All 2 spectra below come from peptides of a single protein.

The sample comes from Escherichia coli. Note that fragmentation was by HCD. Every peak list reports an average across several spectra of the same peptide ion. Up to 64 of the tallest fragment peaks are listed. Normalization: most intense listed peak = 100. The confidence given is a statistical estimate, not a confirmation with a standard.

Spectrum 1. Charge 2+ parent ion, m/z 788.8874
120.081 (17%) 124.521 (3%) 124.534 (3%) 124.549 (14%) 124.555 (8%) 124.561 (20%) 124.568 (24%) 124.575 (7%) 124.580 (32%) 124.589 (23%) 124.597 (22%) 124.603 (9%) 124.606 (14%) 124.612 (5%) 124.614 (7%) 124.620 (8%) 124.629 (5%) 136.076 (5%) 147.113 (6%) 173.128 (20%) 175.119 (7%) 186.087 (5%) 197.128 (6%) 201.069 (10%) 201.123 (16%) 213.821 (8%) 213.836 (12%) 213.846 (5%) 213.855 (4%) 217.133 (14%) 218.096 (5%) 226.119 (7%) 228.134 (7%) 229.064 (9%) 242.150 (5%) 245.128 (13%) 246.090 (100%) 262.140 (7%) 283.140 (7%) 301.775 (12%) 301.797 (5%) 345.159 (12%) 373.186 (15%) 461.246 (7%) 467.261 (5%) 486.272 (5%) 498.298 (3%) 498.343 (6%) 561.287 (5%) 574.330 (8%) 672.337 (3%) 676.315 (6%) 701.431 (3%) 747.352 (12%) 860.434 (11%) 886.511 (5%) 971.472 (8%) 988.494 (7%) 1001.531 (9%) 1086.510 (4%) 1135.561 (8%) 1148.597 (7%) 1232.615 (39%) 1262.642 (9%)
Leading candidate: MNVPFQLADS(fo)ALDK, probability 0.99
Fragment matches:
imm F	120.081
y1	147.113
a2	218.096
b2-NH3	229.064
b2	246.090
y2	262.140
b3	345.159
int PFQ	373.186
int PFQL	486.272
y5	561.287
int PFQLAD	672.337
y6	676.315
y7	747.352
y8	860.434
y9-NH3	971.472
y9	988.494
y10	1135.561
y11	1232.615

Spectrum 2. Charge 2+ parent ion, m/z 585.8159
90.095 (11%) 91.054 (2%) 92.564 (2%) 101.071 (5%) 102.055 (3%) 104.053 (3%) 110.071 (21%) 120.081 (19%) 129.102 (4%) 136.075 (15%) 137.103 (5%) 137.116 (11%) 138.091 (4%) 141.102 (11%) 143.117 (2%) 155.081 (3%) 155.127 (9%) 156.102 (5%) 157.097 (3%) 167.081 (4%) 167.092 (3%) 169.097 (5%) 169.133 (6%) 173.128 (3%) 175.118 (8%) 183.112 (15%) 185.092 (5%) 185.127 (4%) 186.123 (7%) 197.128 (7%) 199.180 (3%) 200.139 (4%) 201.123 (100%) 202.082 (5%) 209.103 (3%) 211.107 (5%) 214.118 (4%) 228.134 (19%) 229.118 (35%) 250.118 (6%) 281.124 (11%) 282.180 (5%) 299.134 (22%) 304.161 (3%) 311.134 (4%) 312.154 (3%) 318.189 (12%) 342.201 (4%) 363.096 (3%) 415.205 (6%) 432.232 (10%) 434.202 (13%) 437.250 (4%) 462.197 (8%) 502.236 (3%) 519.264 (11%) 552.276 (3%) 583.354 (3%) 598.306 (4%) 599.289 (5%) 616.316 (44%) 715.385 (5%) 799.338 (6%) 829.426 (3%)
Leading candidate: DLLNVPSNYK(+8), probability 0.99
Fragment matches:
imm Y	136.075
y1-H2O	137.116
y1	155.127
int PS-CO	157.097
int PS-H2O	167.081
int VP-CO	169.133
int PS	185.092
int NV-CO	186.123
int VP	197.128
int LN-CO	200.139
a2	201.123
int SN	202.082
b2-H2O	211.107
int NV	214.118
int LN	228.134
b2	229.118
int PSN-H2O	281.124
int PSN	299.134
y2	318.189
b3	342.201
y3	432.232
int PSNY	462.197
y4-NH3	502.236
y4	519.264
y5-H2O	598.306
y5-NH3	599.289
y5	616.316
y6	715.385
y7	829.426

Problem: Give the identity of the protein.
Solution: Phosphoserine aminotransferase (serC, P23721).

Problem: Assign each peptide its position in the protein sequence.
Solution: DLLNVPSNYK (59-68), MNVPFQLADSALDK (298-311).

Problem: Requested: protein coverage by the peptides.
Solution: They account for 24 of the protein's 362 residues (7%).